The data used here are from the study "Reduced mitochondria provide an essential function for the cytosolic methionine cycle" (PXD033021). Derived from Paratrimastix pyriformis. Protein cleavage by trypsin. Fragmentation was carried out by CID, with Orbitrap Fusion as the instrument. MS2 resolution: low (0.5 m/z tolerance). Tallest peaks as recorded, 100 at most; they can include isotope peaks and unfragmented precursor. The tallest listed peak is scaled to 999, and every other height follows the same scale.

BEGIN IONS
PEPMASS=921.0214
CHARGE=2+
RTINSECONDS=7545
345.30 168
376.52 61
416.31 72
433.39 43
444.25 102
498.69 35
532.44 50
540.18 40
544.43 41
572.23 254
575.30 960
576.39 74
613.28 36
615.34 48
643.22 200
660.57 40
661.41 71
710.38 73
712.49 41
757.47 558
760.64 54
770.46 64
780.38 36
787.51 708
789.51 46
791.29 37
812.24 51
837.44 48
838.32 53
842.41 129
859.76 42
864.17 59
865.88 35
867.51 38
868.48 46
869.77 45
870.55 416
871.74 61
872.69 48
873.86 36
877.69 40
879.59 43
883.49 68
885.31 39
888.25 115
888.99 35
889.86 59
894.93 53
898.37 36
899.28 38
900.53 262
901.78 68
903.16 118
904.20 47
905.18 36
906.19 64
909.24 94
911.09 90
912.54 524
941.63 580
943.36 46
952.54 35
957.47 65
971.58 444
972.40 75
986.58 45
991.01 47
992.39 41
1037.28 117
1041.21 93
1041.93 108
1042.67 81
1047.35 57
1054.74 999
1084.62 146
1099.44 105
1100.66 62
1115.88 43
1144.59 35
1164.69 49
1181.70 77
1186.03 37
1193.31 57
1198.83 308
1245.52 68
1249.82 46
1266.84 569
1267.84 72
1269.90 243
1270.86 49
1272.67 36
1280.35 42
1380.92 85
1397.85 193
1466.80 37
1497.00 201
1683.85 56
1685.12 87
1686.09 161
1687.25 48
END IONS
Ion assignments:
mz,ion
345.30,b1
416.31,a2
444.25,b2
544.43,a3
572.23,b3
575.30,y5
576.39,y5 isotope
615.34,a4
643.22,b4
757.47,b5
770.46,y7-17
787.51,y7
842.41,a6
870.55,b6
871.74,b6 isotope
883.49,y8-17
900.53,y8
941.63,b7
971.58,y9
972.40,y9 isotope
1054.74,b8
1084.62,y10
1181.70,y11-17
1198.83,y11
1249.82,b10-17
1266.84,b10
1267.84,b10 isotope
1269.90,y12
1270.86,y12 isotope
1380.92,y13-17
1397.85,y13
1466.80,b12
1497.00,y14
Peptide call: [TMT6plex]-DVQANIALPDSLLSR
How sure: firm
Alternatives: -
Cleavages seen: 10 of 14
Protein: DNA helicase (PAPYR_5678, A0ABQ8ULA4)
Stretches of unproven order: P9-D10, S11-L12, L13-R15